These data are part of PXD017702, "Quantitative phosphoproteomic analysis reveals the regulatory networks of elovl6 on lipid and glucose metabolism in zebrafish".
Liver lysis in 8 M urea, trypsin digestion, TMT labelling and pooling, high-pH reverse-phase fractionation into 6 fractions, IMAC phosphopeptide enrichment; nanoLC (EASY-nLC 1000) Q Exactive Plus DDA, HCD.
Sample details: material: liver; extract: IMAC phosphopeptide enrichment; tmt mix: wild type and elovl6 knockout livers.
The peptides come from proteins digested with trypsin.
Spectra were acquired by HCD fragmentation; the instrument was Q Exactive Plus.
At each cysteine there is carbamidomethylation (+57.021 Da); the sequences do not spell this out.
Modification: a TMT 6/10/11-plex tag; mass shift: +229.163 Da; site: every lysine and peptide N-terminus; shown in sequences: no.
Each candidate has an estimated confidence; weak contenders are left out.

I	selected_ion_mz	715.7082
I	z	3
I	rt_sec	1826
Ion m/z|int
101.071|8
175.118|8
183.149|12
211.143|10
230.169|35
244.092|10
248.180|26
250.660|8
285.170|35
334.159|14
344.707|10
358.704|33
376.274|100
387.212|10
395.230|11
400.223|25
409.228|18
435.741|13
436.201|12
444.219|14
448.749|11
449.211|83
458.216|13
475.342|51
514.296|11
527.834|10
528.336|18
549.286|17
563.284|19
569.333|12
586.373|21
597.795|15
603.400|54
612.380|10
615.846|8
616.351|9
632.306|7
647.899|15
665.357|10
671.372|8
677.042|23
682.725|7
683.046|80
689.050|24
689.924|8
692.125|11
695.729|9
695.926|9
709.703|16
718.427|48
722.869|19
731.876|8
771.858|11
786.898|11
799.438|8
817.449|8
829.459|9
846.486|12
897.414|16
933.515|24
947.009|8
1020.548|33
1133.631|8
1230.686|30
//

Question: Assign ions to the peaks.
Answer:
- y1 +K, 376.27
- y2 +V, 475.34
- y3 +Q, 603.40
- y4 +D, 718.43
- y5 +Q, 846.49
- y6 +S, 933.52
- y7 +S, 1020.55
- y8 +L, 1133.63
- y9 +P, 1230.69
- y9^2+, 615.85
- b2^2+ +RN, 250.66
- b3^2+ +S[Phospho], 334.16
- b5^2+ +FT, 458.22
- b7^2+ +PL, 563.28
- b11^2+, 771.86
- y3-NH3, 586.37
- y5-NH3, 829.46
- b3-H3PO4, 569.33
- b3-H3PO4^2+, 285.17
- b4-H3PO4^2+, 358.70
- b5-H3PO4, 817.45
- b5-H2O, 897.41
- b5-H3PO4^2+, 409.23
- b5-H2O^2+, 449.21
- b7-H3PO4^2+, 514.30
- b8-H2O^2+, 597.80
- b10-H3PO4^2+, 665.36
- b11-H3PO4^2+, 722.87
- b12-H3PO4^2+, 786.90
- precursor-H3PO4^3+, 683.05
- precursor-H2O^3+, 709.70
- PL-CO internal, 183.15
- PL internal, 211.14
- QD internal, 244.09
- immonium Q, 101.07
- tag ion, 230.17
- y9^2+ 13C, 616.35

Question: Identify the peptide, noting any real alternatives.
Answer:
1) RNS[Phospho]FTPLSSQDQVK | 99%

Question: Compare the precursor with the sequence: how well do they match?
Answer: Compared with the calculated m/z (715.7084), the error amounts to -0.2 ppm.

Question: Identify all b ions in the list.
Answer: b2, b3, b5, b7 and b11.